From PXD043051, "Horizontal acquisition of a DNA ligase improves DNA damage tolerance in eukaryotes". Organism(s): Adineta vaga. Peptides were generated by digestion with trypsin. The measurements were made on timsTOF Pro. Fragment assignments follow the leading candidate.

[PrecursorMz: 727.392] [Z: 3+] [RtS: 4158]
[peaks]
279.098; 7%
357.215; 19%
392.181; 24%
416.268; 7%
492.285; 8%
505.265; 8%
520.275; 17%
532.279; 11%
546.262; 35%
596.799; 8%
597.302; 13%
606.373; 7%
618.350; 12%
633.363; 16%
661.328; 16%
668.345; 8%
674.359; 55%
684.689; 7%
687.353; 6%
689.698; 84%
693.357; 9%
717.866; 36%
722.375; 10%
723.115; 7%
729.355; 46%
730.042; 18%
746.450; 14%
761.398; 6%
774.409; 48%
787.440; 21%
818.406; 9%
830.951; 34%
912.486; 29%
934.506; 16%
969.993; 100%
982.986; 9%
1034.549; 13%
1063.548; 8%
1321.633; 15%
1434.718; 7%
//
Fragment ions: 546.262 -> y4; 674.359 -> y5 +K; 787.440 -> y6 +I; 934.506 -> y7 +F; 1063.548 -> y8 +E; 532.279 -> y8^2; 596.799 -> y9^2 +E; 1321.633 -> y10 +E; 661.328 -> y10^2; 1434.718 -> y11 +L; 717.866 -> y11^2; 774.409 -> y12^2 +L; 830.951 -> y13^2 +L; 912.486 -> y14^2 +Y; 969.993 -> y15^2 +D; 689.698 -> y16^3 +K; 357.215 -> b3 +IKD; 520.275 -> b4 +Y; 633.363 -> b5 +L; 746.450 -> b6 +L; 492.285 -> a4; 279.098 -> internal DY; 392.181 -> internal DYL; 505.265 -> internal DYLL
Sequence: IKDYLLLEEEFIKNQER
Conf.: 99%
Modifications: none
Matched intensity: 77%
Cleavages seen: 13 of 16
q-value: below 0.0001
Neutral mass: 2179.154 Da
Order not shown by the fragments: N14-R17